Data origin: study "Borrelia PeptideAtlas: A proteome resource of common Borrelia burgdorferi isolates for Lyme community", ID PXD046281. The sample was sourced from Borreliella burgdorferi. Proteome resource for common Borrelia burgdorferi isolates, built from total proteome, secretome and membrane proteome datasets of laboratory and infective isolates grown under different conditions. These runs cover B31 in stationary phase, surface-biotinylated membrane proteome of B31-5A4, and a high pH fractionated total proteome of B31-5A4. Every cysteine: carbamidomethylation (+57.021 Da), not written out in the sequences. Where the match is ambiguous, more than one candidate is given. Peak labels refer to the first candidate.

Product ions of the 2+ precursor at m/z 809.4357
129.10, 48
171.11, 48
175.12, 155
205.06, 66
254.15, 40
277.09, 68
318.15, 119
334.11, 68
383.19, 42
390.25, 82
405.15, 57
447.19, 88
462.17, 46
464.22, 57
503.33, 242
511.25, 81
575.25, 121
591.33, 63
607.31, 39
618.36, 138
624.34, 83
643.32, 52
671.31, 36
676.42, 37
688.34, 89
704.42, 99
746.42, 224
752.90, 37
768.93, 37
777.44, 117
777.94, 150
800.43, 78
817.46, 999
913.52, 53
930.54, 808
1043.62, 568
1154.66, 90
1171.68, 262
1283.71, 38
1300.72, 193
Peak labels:
171.11  b2
175.12  y1
205.06  GM[Oxidation] internal
254.15  b3-CH4SO
277.09  M[Oxidation]E internal
318.15  b3
334.11  GM[Oxidation]E internal
383.19  b4-CH4SO
390.25  y3
405.15  M[Oxidation]EQ internal
447.19  b4
462.17  GM[Oxidation]EQ internal
503.33  y4
511.25  b5-CH4SO
575.25  b5
618.36  y5
624.34  b6-CH4SO
671.31  b6-NH3
688.34  b6
746.42  y6
752.90  y13++
777.44  precursor-CH4SO++
777.94  precursor-CH4SO++ M+1
800.43  precursor-H2O++
817.46  y7
913.52  y8-NH3
930.54  y8
1043.62  y9
1154.66  y10-NH3
1171.68  y10
1283.71  y11-NH3
1300.72  y11
Match: LGM[Oxidation]EQLIAQDLSKR 99%
Mods: oxidation on M3
Elemental formula: C68H120N20O23S
Theoretical neutral mass: 1616.8556 Da
Mass error: +0.8 ppm
Bond coverage: 12 of 13
Precursor neutral mass: 1616.857 Da